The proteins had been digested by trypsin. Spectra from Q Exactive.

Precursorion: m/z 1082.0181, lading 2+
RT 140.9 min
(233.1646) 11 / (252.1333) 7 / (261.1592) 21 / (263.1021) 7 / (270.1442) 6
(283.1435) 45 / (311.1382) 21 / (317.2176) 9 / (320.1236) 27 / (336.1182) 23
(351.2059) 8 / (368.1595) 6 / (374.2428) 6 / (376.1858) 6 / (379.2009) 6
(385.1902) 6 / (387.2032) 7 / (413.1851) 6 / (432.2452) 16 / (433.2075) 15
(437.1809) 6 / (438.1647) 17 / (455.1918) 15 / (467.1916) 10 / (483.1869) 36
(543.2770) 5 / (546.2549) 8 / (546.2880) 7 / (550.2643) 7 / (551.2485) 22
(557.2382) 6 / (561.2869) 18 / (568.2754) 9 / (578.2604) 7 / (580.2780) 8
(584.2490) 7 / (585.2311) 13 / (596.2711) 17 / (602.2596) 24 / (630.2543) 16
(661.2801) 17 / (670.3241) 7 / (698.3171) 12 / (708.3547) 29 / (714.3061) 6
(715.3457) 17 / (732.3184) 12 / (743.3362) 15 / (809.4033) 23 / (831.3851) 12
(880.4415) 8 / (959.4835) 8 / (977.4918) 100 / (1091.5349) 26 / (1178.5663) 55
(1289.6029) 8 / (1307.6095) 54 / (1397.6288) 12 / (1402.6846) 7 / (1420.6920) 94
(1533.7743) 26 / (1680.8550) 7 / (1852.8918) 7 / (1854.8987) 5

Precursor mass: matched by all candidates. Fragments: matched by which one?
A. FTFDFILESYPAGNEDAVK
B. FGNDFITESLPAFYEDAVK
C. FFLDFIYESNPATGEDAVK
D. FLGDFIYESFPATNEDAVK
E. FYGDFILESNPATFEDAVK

It is E, FYGDFILESNPATFEDAVK.

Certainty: 0.99
Ions assigned:
317.2176 → y3+
432.2452 → y4+
561.2869 → y5+
708.3547 → y6+
809.4033 → y7+
880.4415 → y8+
977.4918 → y9+
1091.5349 → y10+
1178.5663 → y11+
1307.6095 → y12+
1420.6920 → y13+
1533.7743 → y14+
1680.8550 → y15+
1852.8918 → y17+
311.1382 → b2+
368.1595 → b3+
483.1869 → b4+
630.2543 → b5+
743.3362 → b6+
543.2770 → y5-H2O+
959.4835 → y9-H2O+
1289.6029 → y12-H2O+
1402.6846 → y13-H2O+
283.1435 → a2+
455.1918 → a4+
602.2596 → a5+
715.3457 → a6+
233.1646 → FI-CO internal
252.1333 → PAT-H2O internal
261.1592 → FI internal
263.1021 → DF internal
270.1442 → PAT internal
320.1236 → GDF internal
336.1182 → YGD internal
374.2428 → FIL internal
376.1858 → DFI internal
433.2075 → GDFI internal
546.2549 → PATFE internal
661.2801 → PATFED internal